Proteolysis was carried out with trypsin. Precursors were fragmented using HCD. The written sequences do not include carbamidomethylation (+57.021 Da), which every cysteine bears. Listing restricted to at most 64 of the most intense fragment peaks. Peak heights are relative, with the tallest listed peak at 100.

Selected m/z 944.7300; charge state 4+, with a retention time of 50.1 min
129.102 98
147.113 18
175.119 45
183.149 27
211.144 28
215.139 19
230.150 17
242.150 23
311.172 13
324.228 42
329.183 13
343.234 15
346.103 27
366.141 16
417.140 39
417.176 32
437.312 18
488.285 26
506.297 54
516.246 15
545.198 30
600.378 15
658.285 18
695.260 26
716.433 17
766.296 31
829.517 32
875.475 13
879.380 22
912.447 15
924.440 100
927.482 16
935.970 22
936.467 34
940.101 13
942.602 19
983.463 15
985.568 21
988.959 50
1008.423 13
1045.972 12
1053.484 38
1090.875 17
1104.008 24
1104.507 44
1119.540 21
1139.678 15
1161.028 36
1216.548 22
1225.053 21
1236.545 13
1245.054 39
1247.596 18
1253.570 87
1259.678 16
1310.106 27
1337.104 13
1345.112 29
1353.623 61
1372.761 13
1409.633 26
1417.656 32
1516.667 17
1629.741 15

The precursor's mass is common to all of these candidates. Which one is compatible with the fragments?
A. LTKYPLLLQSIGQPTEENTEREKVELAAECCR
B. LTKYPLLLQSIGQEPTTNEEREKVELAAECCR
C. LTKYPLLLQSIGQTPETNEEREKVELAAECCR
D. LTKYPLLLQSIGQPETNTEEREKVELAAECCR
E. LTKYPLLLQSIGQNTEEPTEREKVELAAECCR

Chosen: E (LTKYPLLLQSIGQNTEEPTEREKVELAAECCR). b and y ion matches: 18 for A, 18 for B, 18 for C, 18 for D and 22 for E.

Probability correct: 99%
Peak annotations: 175.119 [y1+] | 183.149 [internal-PL-CO] | 211.144 [internal-PL] | 215.139 [b2+] | 230.150 [internal-TK] | 242.150 [internal-LQ] | 311.172 [internal-LQS-H2O] | 324.228 [internal-PLL] | 329.183 [internal-LQS] | 343.234 [b3+] | 437.312 [internal-PLLL] | 488.285 [b4-H2O+] | 506.297 [b4+] | 695.260 [y5+] | 716.433 [b6+] | 766.296 [y6+] | 829.517 [b7+] | 879.380 [y7+] | 924.440 [y15++] | 942.602 [b8+] | 988.959 [y16++] | 1008.423 [y8+] | 1053.484 [y17++] | 1090.875 [y28+++] | 1104.008 [y18++] | 1104.507 [y18++ isotope] | 1139.678 [b10-H2O+] | 1161.028 [y19++] | 1216.548 [y20-NH3++] | 1225.053 [y20++] | 1245.054 [y21-NH3++] | 1253.570 [y21++] | 1310.106 [y22++] | 1345.112 [y23-NH3++] | 1353.623 [y23++] | 1417.656 [y24++]